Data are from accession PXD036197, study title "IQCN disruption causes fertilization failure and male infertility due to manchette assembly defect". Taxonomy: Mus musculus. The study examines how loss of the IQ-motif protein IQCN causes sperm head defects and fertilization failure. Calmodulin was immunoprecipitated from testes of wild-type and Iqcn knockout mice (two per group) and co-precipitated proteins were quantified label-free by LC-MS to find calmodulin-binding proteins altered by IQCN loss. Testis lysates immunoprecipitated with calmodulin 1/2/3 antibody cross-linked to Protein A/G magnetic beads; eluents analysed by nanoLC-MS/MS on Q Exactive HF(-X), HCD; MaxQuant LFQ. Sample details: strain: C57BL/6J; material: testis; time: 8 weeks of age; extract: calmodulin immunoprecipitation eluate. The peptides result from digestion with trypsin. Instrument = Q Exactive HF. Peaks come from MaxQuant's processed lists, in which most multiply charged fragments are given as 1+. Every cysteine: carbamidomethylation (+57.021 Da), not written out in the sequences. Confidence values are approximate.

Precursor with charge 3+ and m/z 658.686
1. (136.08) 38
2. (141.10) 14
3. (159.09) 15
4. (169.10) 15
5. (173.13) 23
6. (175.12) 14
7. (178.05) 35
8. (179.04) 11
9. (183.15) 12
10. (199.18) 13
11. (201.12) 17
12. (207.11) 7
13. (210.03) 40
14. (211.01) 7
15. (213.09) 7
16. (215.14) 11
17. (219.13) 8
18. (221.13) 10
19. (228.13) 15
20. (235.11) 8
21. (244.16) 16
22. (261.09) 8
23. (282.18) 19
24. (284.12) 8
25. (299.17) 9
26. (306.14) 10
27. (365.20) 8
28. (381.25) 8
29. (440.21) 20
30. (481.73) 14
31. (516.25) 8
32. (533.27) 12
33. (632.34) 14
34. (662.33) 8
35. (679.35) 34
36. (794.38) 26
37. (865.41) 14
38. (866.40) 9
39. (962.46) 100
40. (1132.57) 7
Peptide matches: {"YAAVQVPIAVPADQTFQR": 0.99}
Formula: C90H140N24O26 | Calculated monoisotopic mass: 1973.0371 Da | Explained intensity: 59% | Bonds covered: 10 of 17 | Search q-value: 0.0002 | Species: Mus musculus | Precursor neutral mass: 1973.036 Da | Residues whose order the peaks leave open: Y1-A2, V4-Q5, P7-I8, A9-V10, Q14-Q17
What each peak is: 136.08 (Y immonium); 141.10 (int. PA-28); 169.10 (int. PA); 175.12 (y1); 207.11 (a2); 228.13 (int. VQ); 235.11 (b2); 282.18 (int. PIA); 284.12 (int. PAD); 299.17 (int. AVQ); 306.14 (b3); 381.25 (int. VPIA); 481.73 (y8(2+)); 516.25 (b5-17); 533.27 (b5); 632.34 (b6); 679.35 (y5); 794.38 (y6); 865.41 (y7); 962.46 (y8); 1132.57 (y10)